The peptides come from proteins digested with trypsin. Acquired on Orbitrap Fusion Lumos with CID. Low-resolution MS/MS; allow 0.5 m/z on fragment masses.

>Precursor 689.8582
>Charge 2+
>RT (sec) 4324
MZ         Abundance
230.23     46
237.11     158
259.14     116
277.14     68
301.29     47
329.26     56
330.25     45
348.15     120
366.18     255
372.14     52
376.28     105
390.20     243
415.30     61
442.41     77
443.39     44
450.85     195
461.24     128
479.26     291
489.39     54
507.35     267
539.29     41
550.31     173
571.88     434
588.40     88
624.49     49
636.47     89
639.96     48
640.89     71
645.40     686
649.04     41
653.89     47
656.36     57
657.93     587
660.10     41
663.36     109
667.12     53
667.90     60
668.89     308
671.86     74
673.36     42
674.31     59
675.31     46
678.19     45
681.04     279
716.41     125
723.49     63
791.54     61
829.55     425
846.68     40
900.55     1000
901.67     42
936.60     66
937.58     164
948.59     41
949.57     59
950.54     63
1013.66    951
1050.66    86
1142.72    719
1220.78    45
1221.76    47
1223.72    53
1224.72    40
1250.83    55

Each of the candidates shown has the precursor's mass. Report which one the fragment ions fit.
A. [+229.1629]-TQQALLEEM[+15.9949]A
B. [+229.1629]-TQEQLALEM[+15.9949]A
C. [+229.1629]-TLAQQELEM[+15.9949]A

Option B: [+229.1629]-TQEQLALEM[+15.9949]A. Matches (b and y ions) = 5 for A, 12 for B and 6 for C.

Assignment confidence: 0.99
Ion assignments: b6 at 900.55; b7 at 1013.66; b8 at 1142.72; b5 at 829.55; y4 at 479.26; prec-H2O^2 at 681.04; y3 at 366.18; y5 at 550.31; y2 at 237.11; y4-H2O at 461.24; b4 at 716.41; y3-H2O at 348.15; y6 at 663.36; b3 at 588.40; b2-NH3 at 442.41; y7 at 791.54; b6 isotope at 901.67